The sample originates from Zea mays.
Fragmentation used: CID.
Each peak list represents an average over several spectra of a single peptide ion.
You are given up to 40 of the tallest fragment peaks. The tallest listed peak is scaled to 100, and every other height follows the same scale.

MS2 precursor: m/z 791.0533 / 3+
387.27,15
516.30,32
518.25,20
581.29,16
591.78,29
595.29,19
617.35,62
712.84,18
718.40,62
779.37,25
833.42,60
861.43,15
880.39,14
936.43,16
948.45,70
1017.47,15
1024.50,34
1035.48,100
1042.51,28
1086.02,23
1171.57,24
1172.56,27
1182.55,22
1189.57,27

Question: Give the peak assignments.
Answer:
mz,ion
387.27,y3 +VIR
516.30,y4 +E
617.35,y5 +T
718.40,y6 +T
833.42,y7 +D
948.45,y8 +D
1035.48,y9 +S
518.25,y9++
1182.55,y10 +F
591.78,y10++
936.43,y15++
1086.02,y18++ +VSI
1042.51,b9
1189.57,b10 +F
595.29,b10++
1017.47,y9-H2O
861.43,b8-H2O
1024.50,b9-H2O
1171.57,b10-H2O
1172.56,b10-H2O isotope

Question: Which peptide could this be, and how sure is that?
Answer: EAVSIIHEYFFSDDTTEVIR
P(correct): 0.99

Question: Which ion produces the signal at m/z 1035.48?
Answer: The m/z 1035.48 peak is y9, meaning the last 9 residues (SDDTTEVIR), charge 1+.